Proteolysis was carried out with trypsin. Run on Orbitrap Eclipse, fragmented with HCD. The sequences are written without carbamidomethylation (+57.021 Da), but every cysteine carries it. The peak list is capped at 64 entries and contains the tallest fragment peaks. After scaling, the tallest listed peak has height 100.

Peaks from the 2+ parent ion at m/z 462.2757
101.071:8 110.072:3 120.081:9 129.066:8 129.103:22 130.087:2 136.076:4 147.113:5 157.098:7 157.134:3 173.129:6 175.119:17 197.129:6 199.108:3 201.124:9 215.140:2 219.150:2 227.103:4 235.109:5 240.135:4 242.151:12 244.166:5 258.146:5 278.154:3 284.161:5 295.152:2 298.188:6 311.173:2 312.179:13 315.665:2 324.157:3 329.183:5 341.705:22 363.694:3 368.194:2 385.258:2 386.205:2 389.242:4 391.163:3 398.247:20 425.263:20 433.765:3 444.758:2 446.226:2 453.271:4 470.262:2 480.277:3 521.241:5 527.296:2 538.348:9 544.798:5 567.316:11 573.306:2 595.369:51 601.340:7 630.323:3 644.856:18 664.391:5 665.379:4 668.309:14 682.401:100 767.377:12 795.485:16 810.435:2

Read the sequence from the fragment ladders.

With a charge of 2+, the precursor at m/z 462.2757 amounts to 922.537 Da as a neutral molecule.

y series read C-terminus first; origin at water plus a proton (19.018):
y1 175.119: +156.101 = R
y2 312.179: +137.060 = H
y3 425.263: +113.084 = L/I
y4 538.348: +113.085 = L/I
y5 595.369: +57.021 = G
y6 682.401: +87.032 = S
y7 795.485: +113.084 = L/I
Between the last y ion and the whole peptide (MH+): 128.06 = maybe Q, or A + G; order not shown

Reading from the N-terminal end, the b series starts at a proton (1.007):
b ion 129.066: +128.059 = maybe Q, or A + G; order not shown
b ion 242.151: +113.085 = L/I
b ion 329.183: +87.032 = S
b ion 386.205: +57.022 = G

The steps fix (128.059 Da)LSGLLHR, where a mass stands for residues that they leave open. L = Leu or Ile.

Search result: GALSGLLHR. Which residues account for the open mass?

128.059 Da is GA, whose residues add up to 128.059.
Peptide mass: 922.535 Da (calculated).

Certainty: secure, 99%
Assignments:
175.12,y1 +R
312.18,y2 +H
425.26,y3 +L
538.35,y4 +L
595.37,y5 +G
298.19,y5++
682.40,y6 +S
341.71,y6++
795.49,y7 +L
398.25,y7++
433.77,y8++ +A
129.07,b2 +GA
242.15,b3 +L
329.18,b4 +S
386.21,b5 +G
295.15,y2-NH3
664.39,y6-H2O
665.38,y6-NH3
389.24,y7-H2O++
311.17,b4-H2O
368.19,b5-H2O
101.07,a2
453.27,parent-H2O++
173.13,int. LS-CO
201.12,int. LS
240.14,int. LSG-H2O
258.15,int. LSG
110.07,immonium H